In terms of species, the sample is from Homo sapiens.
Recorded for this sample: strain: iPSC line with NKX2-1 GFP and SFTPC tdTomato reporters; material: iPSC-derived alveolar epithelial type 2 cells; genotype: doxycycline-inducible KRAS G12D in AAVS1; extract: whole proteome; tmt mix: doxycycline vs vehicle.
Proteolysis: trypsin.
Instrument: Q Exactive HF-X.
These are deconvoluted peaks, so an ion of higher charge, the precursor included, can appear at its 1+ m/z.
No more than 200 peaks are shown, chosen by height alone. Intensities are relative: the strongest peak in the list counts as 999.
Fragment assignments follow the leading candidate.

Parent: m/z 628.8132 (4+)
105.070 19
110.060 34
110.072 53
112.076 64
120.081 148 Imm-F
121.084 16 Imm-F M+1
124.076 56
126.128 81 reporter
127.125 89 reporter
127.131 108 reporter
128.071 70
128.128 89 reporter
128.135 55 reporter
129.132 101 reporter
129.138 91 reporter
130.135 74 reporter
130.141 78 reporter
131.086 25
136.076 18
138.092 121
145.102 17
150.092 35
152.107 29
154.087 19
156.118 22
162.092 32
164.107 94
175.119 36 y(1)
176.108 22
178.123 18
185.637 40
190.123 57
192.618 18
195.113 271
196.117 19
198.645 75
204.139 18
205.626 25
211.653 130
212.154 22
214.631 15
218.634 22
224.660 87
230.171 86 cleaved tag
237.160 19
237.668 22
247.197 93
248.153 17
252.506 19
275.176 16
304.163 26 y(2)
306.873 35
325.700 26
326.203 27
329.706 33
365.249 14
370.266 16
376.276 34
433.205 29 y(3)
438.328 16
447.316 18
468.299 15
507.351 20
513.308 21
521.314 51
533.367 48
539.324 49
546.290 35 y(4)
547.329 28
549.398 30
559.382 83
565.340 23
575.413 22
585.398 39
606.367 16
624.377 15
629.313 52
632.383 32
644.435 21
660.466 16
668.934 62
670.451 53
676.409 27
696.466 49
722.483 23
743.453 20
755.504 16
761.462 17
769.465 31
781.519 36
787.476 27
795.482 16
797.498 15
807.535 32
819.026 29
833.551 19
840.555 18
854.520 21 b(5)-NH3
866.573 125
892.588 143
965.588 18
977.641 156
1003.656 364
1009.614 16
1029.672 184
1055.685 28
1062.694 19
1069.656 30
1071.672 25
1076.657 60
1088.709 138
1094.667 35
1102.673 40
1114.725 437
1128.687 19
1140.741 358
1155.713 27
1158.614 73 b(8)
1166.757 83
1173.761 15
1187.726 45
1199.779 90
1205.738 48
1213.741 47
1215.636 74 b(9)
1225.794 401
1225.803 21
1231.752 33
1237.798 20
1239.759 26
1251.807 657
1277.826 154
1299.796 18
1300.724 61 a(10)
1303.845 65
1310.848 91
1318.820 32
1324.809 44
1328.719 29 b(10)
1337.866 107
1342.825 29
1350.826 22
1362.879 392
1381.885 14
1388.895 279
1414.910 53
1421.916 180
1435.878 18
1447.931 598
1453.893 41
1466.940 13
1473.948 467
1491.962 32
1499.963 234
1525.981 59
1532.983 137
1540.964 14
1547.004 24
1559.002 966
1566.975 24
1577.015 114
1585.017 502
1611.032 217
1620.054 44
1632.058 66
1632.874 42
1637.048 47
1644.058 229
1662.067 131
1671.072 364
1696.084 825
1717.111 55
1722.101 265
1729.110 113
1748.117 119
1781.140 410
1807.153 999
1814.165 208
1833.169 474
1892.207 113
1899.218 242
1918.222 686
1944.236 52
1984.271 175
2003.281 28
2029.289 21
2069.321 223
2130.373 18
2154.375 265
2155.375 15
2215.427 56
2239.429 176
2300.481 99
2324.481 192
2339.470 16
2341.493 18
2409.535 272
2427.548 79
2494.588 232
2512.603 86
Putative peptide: (tmt)-QLPFRGDDGIFDDNFIEER
Match confidence: toss-up, 60%
Also possible: anything else - toss-up, 40%